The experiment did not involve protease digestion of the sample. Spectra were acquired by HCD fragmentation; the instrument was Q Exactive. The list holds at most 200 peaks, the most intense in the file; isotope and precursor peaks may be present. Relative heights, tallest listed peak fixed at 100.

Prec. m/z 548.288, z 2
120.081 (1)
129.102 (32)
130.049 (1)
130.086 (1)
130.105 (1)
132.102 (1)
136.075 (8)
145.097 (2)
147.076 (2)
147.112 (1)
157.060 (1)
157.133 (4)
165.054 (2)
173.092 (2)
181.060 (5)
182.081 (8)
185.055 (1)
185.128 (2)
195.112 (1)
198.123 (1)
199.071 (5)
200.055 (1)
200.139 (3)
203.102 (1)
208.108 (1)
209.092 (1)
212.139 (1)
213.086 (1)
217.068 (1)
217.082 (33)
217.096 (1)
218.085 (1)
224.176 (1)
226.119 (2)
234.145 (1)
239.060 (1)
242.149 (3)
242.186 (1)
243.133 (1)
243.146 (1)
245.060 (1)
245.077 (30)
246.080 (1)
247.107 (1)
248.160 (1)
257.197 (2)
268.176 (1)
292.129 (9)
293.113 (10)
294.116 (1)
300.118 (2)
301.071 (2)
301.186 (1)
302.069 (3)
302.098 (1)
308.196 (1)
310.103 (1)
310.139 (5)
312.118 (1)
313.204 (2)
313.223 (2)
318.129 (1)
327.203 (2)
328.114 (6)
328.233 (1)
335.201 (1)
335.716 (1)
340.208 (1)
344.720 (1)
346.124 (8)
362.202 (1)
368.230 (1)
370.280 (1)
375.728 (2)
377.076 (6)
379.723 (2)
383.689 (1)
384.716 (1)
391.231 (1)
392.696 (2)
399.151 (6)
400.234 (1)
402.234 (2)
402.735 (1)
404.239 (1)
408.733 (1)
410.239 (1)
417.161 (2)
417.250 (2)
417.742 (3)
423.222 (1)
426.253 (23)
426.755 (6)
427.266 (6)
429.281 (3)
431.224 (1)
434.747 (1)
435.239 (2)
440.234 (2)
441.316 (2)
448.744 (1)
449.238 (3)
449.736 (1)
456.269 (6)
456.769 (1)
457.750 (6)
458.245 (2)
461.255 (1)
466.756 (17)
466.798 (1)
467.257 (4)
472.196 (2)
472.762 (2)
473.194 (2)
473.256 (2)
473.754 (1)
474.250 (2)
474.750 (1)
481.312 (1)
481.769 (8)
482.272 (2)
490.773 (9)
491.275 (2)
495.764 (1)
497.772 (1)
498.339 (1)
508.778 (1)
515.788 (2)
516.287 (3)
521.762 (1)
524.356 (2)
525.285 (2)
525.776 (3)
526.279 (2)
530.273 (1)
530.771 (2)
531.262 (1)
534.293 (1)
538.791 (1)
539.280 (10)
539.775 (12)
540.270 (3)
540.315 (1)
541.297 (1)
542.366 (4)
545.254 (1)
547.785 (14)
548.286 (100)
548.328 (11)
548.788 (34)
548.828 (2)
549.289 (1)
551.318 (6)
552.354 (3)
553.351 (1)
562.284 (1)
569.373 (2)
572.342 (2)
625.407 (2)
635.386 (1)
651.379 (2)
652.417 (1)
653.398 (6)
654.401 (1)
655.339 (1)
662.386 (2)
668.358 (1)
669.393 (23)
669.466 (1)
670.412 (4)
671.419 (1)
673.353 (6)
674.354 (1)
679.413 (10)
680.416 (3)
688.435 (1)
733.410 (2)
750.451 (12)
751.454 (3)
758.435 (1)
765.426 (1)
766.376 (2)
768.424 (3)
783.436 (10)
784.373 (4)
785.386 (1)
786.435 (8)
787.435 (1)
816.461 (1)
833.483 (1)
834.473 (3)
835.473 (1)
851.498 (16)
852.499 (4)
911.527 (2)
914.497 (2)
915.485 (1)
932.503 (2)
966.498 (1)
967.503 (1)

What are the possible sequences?
DETAKKIQY
Confidence: 0.99
Not ruled out: none in contention

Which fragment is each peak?
136.08 -> imm. Y, 145.10 -> internal TA-CO, 173.09 -> internal TA, 182.08 -> y1, 200.14 -> internal AK, 217.08 -> a2, 218.09 -> a2 13C, 242.15 -> internal IQ, 242.19 -> internal KI, 245.08 -> b2, 246.08 -> b2 13C, 257.20 -> internal KK, 292.13 -> y2-H2O, 293.11 -> y2-NH3, 294.12 -> y2-NH3 13C, 301.19 -> internal TAK, 310.14 -> y2, 318.13 -> a3, 328.11 -> b3-H2O, 328.23 -> internal AKK, 340.21 -> y5^2+, 346.12 -> b3, 370.28 -> internal KKI, 375.73 -> y6^2+, 384.72 -> b7-H2O^2+, 399.15 -> b4-H2O, 417.16 -> b4, 417.25 -> y7-H2O^2+, 417.74 -> y7-NH3^2+, 423.22 -> y3, 426.25 -> y7^2+, 426.76 -> y7^2+ 13C, 429.28 -> internal TAKK, 441.32 -> internal AKKI, 448.74 -> b8-H2O^2+, 449.24 -> b8-NH3^2+, 449.74 -> b8-NH3^2+ 13C, 457.75 -> b8^2+, 481.77 -> y8-H2O^2+, 482.27 -> y8-H2O^2+ 13C, 490.77 -> y8^2+, 491.28 -> y8^2+ 13C, 498.34 -> internal KKIQ, 534.29 -> y4-NH3, 539.28 -> precursor-H2O^2+, 539.78 -> precursor-NH3^2+, 545.25 -> b5, 548.29 -> precursor^2+, 548.79 -> precursor^2+ 13C, 549.29 -> precursor^2+ 13C2, 551.32 -> y4, 655.34 -> b6-H2O, 662.39 -> y5-NH3, 673.35 -> b6, 674.35 -> b6 13C, 679.41 -> y5, 680.42 -> y5 13C, 750.45 -> y6, 751.45 -> y6 13C, 758.44 -> a7, 768.42 -> b7-H2O, 786.44 -> b7, 787.44 -> b7 13C, 833.48 -> y7-H2O, 834.47 -> y7-NH3, 835.47 -> y7-NH3 13C, 851.50 -> y7, 852.50 -> y7 13C, 914.50 -> b8

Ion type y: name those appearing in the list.
y1, y2, y3, y4, y5, y6, y7 and y8.

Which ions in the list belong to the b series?
b2, b3, b4, b5, b6, b7 and b8.

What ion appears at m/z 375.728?
m/z 375.728: y6^2+, the last 6 residues (AKKIQY), charge 2+.

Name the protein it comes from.
tRNA (guanine(27)-N(2))-dimethyltransferase (TRMT1L, Q7Z2T5), residues 476 to 484.